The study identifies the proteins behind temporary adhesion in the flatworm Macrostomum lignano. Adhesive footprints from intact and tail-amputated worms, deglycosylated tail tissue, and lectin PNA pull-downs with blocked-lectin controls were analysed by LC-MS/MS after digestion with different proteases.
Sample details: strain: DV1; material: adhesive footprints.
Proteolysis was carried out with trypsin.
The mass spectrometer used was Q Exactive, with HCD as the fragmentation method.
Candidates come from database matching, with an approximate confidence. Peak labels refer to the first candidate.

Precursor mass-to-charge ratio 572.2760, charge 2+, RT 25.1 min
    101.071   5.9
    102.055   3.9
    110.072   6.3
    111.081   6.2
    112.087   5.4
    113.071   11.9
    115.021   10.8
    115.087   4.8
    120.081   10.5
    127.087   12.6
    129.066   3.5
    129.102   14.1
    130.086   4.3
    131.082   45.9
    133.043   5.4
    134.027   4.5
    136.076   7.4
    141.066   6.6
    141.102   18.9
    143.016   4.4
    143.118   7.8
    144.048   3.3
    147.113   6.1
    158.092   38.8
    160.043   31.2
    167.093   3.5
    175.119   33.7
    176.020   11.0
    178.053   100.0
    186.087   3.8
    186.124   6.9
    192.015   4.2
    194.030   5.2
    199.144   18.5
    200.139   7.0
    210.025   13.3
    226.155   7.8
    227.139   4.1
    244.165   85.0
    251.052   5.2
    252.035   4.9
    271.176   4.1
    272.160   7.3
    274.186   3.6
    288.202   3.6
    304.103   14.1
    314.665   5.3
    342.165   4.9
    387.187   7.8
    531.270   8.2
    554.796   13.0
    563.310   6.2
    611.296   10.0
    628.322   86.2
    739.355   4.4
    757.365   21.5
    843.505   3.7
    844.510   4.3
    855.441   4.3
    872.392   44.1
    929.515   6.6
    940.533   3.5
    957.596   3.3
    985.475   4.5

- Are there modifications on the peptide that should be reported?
  Yes. Mods: carbamidomethylation on the N-terminus and carbamidomethylation on C7.

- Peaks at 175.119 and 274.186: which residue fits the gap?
  Gap: 99.067 | Match: valine (V) | Residue mass: 99.068

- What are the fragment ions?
  175.119: y1; 274.186: y2; 531.270: y4; 628.322: y5; 314.665: y5^2+; 757.365: y6; 872.392: y7; 985.475: y8; 272.160: b2; 387.187: b3; 158.092: y1-NH3; 611.296: y5-NH3; 739.355: y6-H2O; 131.082: a1; 244.165: a2; 102.055: Imm-E; 112.087: Imm-R-NH3; 133.043: Imm-C(cam)

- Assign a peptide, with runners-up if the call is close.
  [+57.0215]-TIDEPPC[+57.0215]VR
Probability: 0.85
Also possible: other - 0.15

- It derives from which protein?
  VWFA domain-containing protein (A0A1I8G8D6), residues 2172 to 2180; it is shared, with other genes numbering 1.

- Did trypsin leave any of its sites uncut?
  None.